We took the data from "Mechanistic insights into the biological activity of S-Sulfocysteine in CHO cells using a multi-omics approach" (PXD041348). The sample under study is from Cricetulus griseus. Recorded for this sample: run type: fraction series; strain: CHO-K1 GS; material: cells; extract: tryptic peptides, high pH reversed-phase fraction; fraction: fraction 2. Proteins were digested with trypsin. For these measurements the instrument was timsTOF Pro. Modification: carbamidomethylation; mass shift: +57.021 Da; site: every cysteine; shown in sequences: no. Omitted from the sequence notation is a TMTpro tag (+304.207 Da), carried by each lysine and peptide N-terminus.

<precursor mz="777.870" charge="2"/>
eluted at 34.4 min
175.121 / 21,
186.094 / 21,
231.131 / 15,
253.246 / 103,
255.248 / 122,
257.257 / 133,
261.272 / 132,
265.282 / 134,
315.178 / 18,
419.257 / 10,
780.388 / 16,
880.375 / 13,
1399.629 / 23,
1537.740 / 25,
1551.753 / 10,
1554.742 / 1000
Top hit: NAGQTCVCANR
Assignment confidence: 0.90
Alternatives: nothing close
Bonds covered: 3 of 10; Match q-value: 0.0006; Measured neutral mass: 1553.725 Da; Residues whose order the peaks leave open: A2-Q4, T5-N10
Assigned peaks:
175.121 / 21 [y1],
186.094 / 21 [?],
231.131 / 15 [?],
253.246 / 103 [?],
255.248 / 122 [?],
257.257 / 133 [?],
261.272 / 132 [?],
265.282 / 134 [?],
315.178 / 18 [?],
419.257 / 10 [b1],
780.388 / 16 [?],
880.375 / 13 [y7],
1399.629 / 23 [?],
1537.740 / 25 [?],
1551.753 / 10 [?],
1554.742 / 1000 [precursor]